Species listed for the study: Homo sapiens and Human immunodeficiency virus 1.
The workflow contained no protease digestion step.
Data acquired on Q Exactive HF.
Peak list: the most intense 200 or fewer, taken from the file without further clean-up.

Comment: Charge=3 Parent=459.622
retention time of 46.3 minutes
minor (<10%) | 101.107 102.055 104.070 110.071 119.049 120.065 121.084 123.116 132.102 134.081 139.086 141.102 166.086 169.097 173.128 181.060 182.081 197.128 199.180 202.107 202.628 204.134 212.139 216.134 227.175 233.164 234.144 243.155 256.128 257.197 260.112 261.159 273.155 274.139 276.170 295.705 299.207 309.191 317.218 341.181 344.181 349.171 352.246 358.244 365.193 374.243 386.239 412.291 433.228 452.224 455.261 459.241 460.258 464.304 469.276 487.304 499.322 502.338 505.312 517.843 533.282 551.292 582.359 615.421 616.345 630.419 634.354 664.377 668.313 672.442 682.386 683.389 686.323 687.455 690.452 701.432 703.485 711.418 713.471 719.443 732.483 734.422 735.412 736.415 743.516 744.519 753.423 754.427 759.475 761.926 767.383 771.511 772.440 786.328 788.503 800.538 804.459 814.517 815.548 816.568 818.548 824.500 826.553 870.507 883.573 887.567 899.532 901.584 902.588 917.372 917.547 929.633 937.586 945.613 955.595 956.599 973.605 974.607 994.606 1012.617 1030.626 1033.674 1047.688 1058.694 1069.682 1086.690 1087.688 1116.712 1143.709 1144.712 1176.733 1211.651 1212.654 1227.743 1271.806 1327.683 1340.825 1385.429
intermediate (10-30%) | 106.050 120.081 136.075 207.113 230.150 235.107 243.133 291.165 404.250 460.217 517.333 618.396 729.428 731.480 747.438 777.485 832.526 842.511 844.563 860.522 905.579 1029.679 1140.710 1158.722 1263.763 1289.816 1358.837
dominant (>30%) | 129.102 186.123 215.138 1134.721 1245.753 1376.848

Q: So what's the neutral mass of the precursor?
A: Multiplying (m/z − 1.00728) by 3 gives a neutral mass of 1375.844 Da.

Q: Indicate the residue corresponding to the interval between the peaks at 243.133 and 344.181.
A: They sit 101.048 apart, and that matches threonine (T) (residue mass 101.048).

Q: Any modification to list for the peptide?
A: Modifications to report: none.

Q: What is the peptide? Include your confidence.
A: IETKKFLLIGKS - 0.99

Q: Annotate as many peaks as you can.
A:
ion	m/z
a2	215.138
y10	1134.721
internal GK	186.123
y11-H2O	1245.753
parent	1376.848
b2	243.133
y4	404.250
y11	1263.763
y3	291.165
y5	517.333
Imm-F	120.081
y8	905.579
b6	747.438
b7	860.522
y1	106.050
internal TK	230.150
b7-H2O	842.511
a7	832.526
y7	777.485
b6-H2O	729.428
b8-H2O	955.595
y2	234.144
a8	945.613
internal IGK	299.207
internal LL-CO	199.180
internal FL-CO	233.164
b8	973.605
y10-H2O	1116.712
internal LL	227.175
b11	1271.806
y3-H2O	273.155
a6	719.443
y6	630.419
Imm-E	102.055
a9	1058.694
internal FL	261.159
internal FLL	374.243
y4-H2O	386.239
internal TKKF	505.312
internal TK-H2O	212.139
internal KFLL	502.338
internal TKK	358.244
internal LIGK	412.291
y5-H2O	499.322
b5-H2O	582.359
y3-NH3	274.139
internal KK	257.197
y2-H2O	216.134
b8++	487.304
y4++	202.628
b3	344.181
b9	1086.690
Imm-F iso1	121.084
Imm-K	101.107
b10	1143.709
internal KF	276.170
y7-H2O	759.475
y9	1033.674
b8 iso1	974.607
b8-H2O iso1	956.599
y8-H2O	887.567
b10 iso1	1144.712
b9 iso1	1087.688

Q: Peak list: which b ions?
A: b2, b3, b6, b7, b8, b9, b10 and b11.

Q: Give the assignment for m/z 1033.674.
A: The m/z 1033.674 peak is y9, meaning the last 9 residues (KKFLLIGKS), charge 1+.

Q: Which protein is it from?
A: Interleukin-7 receptor subunit alpha (IL7R, P16871, Homo sapiens), residues 94 to 105.